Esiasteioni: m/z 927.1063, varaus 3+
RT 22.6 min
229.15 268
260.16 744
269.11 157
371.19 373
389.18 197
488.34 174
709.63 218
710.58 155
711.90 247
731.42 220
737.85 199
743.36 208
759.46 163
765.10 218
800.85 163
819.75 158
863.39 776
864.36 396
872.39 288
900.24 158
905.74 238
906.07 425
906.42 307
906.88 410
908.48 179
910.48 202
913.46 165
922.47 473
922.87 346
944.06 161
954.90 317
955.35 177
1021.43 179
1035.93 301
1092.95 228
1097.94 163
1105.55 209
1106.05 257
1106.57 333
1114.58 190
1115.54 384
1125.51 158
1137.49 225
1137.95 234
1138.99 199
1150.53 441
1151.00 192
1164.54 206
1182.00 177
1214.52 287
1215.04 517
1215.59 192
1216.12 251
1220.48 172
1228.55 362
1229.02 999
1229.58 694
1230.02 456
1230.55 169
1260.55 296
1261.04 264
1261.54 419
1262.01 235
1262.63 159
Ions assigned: y(2) (260.16) | y(3) (389.18) | y(4) (488.34) | y(8) (872.39) | y(10) (1114.58) | y(15)++ (800.85) | b(2) (269.11) | b(11)++ (711.90) | b(16)++ (954.90) | b(22)++ (1260.55) | b(20)-H2O++ (1137.49) | b(12)-H2O++ or b(19)+++ (731.42)
Putative peptide: HMEM[Oxidation]YADRESRGSVLEPEGTVEIK (0.85)
Explained intensity: 17%
Bonds covered: 8 of 23
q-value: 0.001
Residues the ladder does not order: H1-M2, E3-E9, S10-R11, G12-V14, L15-E16, P17-T20, I23-K24

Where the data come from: Taxon: Homo sapiens. Conditions of this sample: strain: HEK293A; material: cells; genotype: co-transfected NTD-RRP1B and CTD-PP1g split TurboID; treatment: biotin labeling; time: 4 h biotin labeling; extract: streptavidin affinity purification, on-bead digestion. Enzyme: trypsin. Spectra from LTQ Orbitrap, fragmentation method HCD. Low-resolution MS/MS; allow 0.5 m/z on fragment masses.